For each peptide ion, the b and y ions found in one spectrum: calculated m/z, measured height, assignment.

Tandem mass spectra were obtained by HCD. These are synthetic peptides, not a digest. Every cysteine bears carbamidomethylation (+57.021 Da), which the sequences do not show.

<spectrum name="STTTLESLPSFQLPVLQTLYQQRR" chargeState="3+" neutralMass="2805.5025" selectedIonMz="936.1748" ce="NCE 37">
<peak_mz>175.119 189.087 391.182 504.266 701.402 750.401 757.944 821.973 895.507 939.023 987.550 1044.092 1087.608 1152.129 1401.796</peak_mz>
<rel>201 117 45 35 216 36 71 49 46 66 999 66 313 203 119</rel>
<annotation>"y1" "b2" "b4" "b5" "y11^2" "y5" "y12^2" "y13^2" "y14^2" "y15^2" "y16^2" "y17^2" "y18^2" "y19^2" "y11"</annotation>
</spectrum>

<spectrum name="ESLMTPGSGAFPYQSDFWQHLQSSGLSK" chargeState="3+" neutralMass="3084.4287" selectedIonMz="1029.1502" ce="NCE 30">
<peak_mz>217.082 234.145 330.166 404.250 461.206 491.282 562.254 578.314 706.373 819.457 1004.482 1078.016 1084.575 1185.561 1214.072 1254.568 1262.598 1270.654 1417.722 1619.781</peak_mz>
<rel>172 148 437 79 44 66 64 313 247 235 373 230 68 63 73 68 999 145 160 67</rel>
<annotation>"b2" "y2" "b3" "y4" "b4" "y5" "b5" "y6" "y7" "y8" "y17^2" "y18^2" "y10" "y21^2" "y22^2" "b22^2" "y23^2" "y11" "y12" "y14"</annotation>
</spectrum>

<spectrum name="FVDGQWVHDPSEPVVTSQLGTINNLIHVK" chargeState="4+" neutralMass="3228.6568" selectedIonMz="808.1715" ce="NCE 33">
<peak_mz>147.113 246.181 247.144 362.171 370.221 383.240 475.793 496.324 526.317 542.746 547.251 554.827 609.408 611.369 611.691 634.788 699.310 718.915 723.451 733.330 747.836 769.438 797.370 818.973 832.399 837.494 917.033 950.578 1051.626 1073.597 1084.485 1108.647 1221.731 1397.612 1436.822 1537.870</peak_mz>
<rel>164 167 586 127 42 617 38 216 89 41 67 85 90 82 36 37 115 61 153 98 126 67 141 139 90 444 186 212 169 74 176 999 290 191 117 113</rel>
<annotation>"y1" "y2" "b2" "b3" "y10^3" "y3" "y8^2" "y4" "y9^2" "b9^2" "b5" "y10^2" "y5" "y11^2" "y17^3" "b11^2" "b12^2" "y13^2" "y6" "b6" "b13^2" "y14^2" "b14^2" "y15^2" "b7" "y7" "y17^2" "y8" "y9" "y20^2" "b9" "y10" "y11" "b12" "y13" "y14"</annotation>
</spectrum>

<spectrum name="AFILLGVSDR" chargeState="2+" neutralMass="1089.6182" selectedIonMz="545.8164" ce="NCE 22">
<peak_mz>175.119 219.113 290.146 323.680 332.197 377.178 380.222 436.764 445.281 476.246 510.298 533.268 558.365 615.386 646.352 714.455 759.436 801.487 872.520</peak_mz>
<rel>14 225 33 9 372 122 21 121 400 106 11 999 267 59 490 43 377 11 167</rel>
<annotation>"y1" "b2" "y2" "y6^2" "b3" "y3" "y7^2" "y8^2" "b4" "y4" "y9^2" "y5" "b5" "b6" "y6" "b7" "y7" "b8" "y8"</annotation>
</spectrum>

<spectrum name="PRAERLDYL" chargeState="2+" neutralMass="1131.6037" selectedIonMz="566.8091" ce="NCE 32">
<peak_mz>132.102 254.161 295.165 305.675 362.217 419.730 454.241 518.283 679.377 808.420 879.457</peak_mz>
<rel>105 70 53 78 18 999 34 57 27 20 153</rel>
<annotation>"y1" "b2" "y2" "b5^2" "b6^2" "b7^2" "b4" "y8^2" "y5" "y6" "y7"</annotation>
</spectrum>

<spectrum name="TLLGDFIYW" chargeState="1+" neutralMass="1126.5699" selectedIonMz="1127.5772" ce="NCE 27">
<peak_mz>205.097 215.139 328.223 368.160 385.245 481.245 500.271 628.313 647.340 760.424 913.445 923.487</peak_mz>
<rel>56 229 127 339 39 31 399 30 999 483 46 123</rel>
<annotation>"y1" "b2" "b3" "y2" "b4" "y3" "b5" "y4" "b6" "b7" "y7" "b8"</annotation>
</spectrum>

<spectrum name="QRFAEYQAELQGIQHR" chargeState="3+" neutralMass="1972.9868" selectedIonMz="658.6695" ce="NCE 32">
<peak_mz>175.119 277.164 285.167 305.675 312.178 316.661 369.704 398.193 426.246 432.235 440.236 462.222 490.767 497.741 503.272 526.286 553.320 562.262 610.342 618.804 632.315 671.847 711.344 738.401 795.378 851.485 923.437 980.527 994.474 1051.564 1123.517 1236.601</peak_mz>
<rel>270 18 41 69 162 43 44 136 73 17 229 318 18 253 93 45 107 120 999 34 637 17 32 695 367 422 257 237 170 254 331 68</rel>
<annotation>"y1" "y4^2" "b2" "y5^2" "y2" "b5^2" "y6^2" "b6^2" "y7^2" "b3" "y3" "b7^2" "y8^2" "b8^2" "b4" "y9^2" "y4" "b9^2" "y5" "b10^2" "b5" "y11^2" "b12^2" "y6" "b6" "y7" "b7" "y8" "b8" "y9" "b9" "b10"</annotation>
</spectrum>

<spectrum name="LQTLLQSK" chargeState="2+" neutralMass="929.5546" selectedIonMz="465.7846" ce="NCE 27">
<peak_mz>147.113 234.145 242.150 294.689 343.198 345.213 362.203 409.243 456.282 475.287 588.372 689.419 817.478</peak_mz>
<rel>93 73 554 6 78 8 84 61 49 165 135 999 69</rel>
<annotation>"y1" "y2" "b2" "y5^2" "b3" "y6^2" "y3" "y7^2" "b4" "y4" "y5" "y6" "y7"</annotation>
</spectrum>

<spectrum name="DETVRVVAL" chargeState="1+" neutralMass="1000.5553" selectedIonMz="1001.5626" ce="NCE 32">
<peak_mz>245.077 346.124 445.193 601.294 700.362 757.493 870.468 886.536</peak_mz>
<rel>90 315 121 332 107 376 192 999</rel>
<annotation>"b2" "b3" "b4" "b5" "b6" "y7" "b8" "y8"</annotation>
</spectrum>

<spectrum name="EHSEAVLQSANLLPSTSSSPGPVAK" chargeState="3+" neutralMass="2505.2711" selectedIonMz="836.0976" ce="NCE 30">
<peak_mz>147.113 218.150 267.109 354.141 383.690 414.271 447.719 471.293 491.235 509.264 526.754 554.221 557.791 568.345 583.775 614.333 640.318 653.289 655.377 742.409 766.373 829.441 894.432 930.489 981.464 1017.521 1018.500 1052.501 1114.574 1166.544 1227.658 1279.628 1340.742 1392.712 1454.785</peak_mz>
<rel>21 19 66 9 29 29 41 18 49 4 19 55 212 283 78 38 243 192 73 60 130 84 107 92 38 99 36 52 999 122 72 88 7 72 7</rel>
<annotation>"y1" "y2" "b2" "b3" "b7^2" "y4" "b8^2" "y5" "b9^2" "y11^2" "b10^2" "b5" "y12^2" "y6" "b11^2" "y13^2" "b12^2" "b6" "y7" "y8" "b7" "y9" "b8" "y10" "b9" "y11" "b20^2" "b10" "y12" "b11" "y13" "b12" "y14" "b13" "y15"</annotation>
</spectrum>